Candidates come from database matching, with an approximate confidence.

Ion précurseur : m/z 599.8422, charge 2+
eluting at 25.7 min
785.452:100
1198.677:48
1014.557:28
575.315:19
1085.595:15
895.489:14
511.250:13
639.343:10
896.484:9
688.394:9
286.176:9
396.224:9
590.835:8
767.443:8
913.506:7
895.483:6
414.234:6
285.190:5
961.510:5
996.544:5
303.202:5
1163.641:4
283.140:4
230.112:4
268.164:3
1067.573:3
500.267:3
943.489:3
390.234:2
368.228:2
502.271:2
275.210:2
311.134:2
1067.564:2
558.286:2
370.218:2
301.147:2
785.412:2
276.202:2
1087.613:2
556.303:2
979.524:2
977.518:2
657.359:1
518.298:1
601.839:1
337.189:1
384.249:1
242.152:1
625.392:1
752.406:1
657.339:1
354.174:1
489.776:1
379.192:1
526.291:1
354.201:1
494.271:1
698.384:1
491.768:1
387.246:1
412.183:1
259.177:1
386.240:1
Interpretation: LATQPIGQDKK 0.99
Molecular formula: C52H91N15O17 | Precursor error: -1.6 ppm | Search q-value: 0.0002 | Organism: Caulobacter vibrioides | Order not shown by the fragments: none
Ions assigned: 230.112 int(TQ) | 268.164 b3-H2O | 275.210 y2 | 286.176 b3 | 386.240 a4 | 390.234 y3 | 396.224 b4-H2O | 414.234 b4 | 511.250 int(PIGQD) | 518.298 y4 | 558.286 y5-NH3 | 575.315 y5 | 590.835 precursor-H2O++ | 639.343 int(PIGQDK) | 688.394 y6 | 767.443 y7-H2O | 785.452 y7 | 895.489 y8-H2O | 896.484 y8-NH3 | 913.506 y8 | 996.544 y9-H2O | 1014.557 y9 | 1067.573 y10-H2O | 1085.595 y10 | 1198.677 precursor

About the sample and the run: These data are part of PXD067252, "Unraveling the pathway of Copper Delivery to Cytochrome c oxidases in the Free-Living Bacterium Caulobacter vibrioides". The sample analysed here came from Caulobacter vibrioides NA1000. Experimental condition: strain: NA1000; material: whole cells. The digesting enzyme was trypsin. Instrument for these spectra: timsTOF Pro.